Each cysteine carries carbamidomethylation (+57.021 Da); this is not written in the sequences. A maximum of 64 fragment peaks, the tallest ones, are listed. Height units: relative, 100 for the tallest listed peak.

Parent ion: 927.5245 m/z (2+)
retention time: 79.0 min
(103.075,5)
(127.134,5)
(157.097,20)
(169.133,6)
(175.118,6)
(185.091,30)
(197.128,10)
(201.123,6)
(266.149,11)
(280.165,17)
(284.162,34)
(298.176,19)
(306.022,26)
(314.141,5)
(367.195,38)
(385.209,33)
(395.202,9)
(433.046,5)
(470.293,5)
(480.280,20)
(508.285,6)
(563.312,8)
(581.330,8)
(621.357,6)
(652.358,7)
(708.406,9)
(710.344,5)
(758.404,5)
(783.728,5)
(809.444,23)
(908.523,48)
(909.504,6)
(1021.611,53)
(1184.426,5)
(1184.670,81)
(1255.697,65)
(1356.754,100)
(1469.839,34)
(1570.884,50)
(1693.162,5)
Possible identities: {"SPVTLTAYIVTSLLGYR": 0.99}
PTMs: none
Calculated mass: 1853.0299 Da
Matched intensity: 89%
Protein's organism: Homo sapiens
Residues the ladder does not order: S1-P2, S12-L13, G15-Y16
Identified fragments:
(103.075,5) = unknown
(127.134,5) = unknown
(157.097,20) = a2+
(169.133,6) = internal PV-CO
(175.118,6) = y1+
(185.091,30) = b2+
(197.128,10) = internal PV
(201.123,6) = internal VT
(266.149,11) = b3-H2O+
(280.165,17) = internal PVT-H2O
(284.162,34) = b3+
(298.176,19) = internal PVT
(306.022,26) = unknown
(314.141,5) = unknown
(367.195,38) = b4-H2O+
(385.209,33) = b4+
(395.202,9) = y3+
(433.046,5) = unknown
(470.293,5) = unknown
(480.280,20) = b5-H2O+
(508.285,6) = y4+
(563.312,8) = unknown
(581.330,8) = b6-H2O+
(621.357,6) = unknown
(652.358,7) = b7-H2O+
(708.406,9) = y6+
(710.344,5) = unknown
(758.404,5) = unknown
(783.728,5) = unknown
(809.444,23) = y7+
(908.523,48) = y8+
(909.504,6) = unknown
(1021.611,53) = y9+
(1184.426,5) = unknown
(1184.670,81) = y10+
(1255.697,65) = y11+
(1356.754,100) = y12+
(1469.839,34) = y13+
(1570.884,50) = y14+
(1693.162,5) = unknown

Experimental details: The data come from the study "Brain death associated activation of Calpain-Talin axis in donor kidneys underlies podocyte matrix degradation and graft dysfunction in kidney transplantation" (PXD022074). The sample material stems from Homo sapiens. Protease for the digest: trypsin. Spectrometer: Q Exactive HF.